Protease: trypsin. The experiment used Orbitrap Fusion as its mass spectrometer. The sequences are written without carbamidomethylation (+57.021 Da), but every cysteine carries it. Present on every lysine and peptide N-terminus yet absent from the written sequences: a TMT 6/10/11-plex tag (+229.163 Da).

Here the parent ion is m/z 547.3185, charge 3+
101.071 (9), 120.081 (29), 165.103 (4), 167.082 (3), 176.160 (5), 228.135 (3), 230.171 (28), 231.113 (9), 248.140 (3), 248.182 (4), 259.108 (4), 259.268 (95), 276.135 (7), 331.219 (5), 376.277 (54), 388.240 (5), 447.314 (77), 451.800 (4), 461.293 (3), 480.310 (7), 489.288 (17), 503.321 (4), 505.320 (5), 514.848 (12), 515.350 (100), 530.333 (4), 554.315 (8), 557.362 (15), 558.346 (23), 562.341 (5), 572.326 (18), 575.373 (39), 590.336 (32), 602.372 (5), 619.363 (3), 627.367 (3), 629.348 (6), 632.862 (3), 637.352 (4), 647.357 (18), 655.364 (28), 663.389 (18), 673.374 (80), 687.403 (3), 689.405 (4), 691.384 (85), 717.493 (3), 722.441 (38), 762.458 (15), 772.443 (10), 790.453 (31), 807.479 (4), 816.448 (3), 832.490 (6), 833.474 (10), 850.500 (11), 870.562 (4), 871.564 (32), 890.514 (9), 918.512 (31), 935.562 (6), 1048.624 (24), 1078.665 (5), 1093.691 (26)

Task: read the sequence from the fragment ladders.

Precursor m/z 547.3185 at 3+ works out to 1638.934 Da neutral mass.

y-ion ladder, read starting at the C-terminus, from H2O plus a proton (19.018):
y1 376.277: +357.259 = K(+229.16)
y2 447.314: +71.037 = A
y3 575.373: +128.059 = Q
y4 722.441: +147.068 = F
y5 850.500: +128.059 = Q
From the final y ion to the full peptide (MH+): 789.44 = a gap that this step does not resolve

b ions read from the N-terminal end; the starting point is a proton (1.007):
b1 331.219: +330.212 = T with the terminal +229.16
b2 388.240: +57.021 = G
b3 489.288: +101.048 = T
b4 590.336: +101.048 = T
b5 691.384: +101.048 = T
b6 790.453: +99.069 = V
b7 918.512: +128.059 = Q

The match is TGTTTVQFQAK (calculated mass 1638.935 Da).

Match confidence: almost certain, 99%
Peaks accounted for: Q immonium 101.07, F immonium 120.08, int(VQ) 228.14, intact tag 230.17, int(QF-CO) 248.14, int(QF) 276.14, b1 331.22, y1 376.28, b2 388.24, y2 447.31, a3 461.29, b3 489.29, y3-H2O 557.36, y3-NH3 558.35, a4 562.34, b4-H2O 572.33, y3 575.37, b4 590.34, a5 663.39, b5-H2O 673.37, b5 691.38, y4 722.44, a6 762.46, b6-H2O 772.44, b6 790.45, y5-NH3 833.47, y5 850.50, a7 890.51, b7 918.51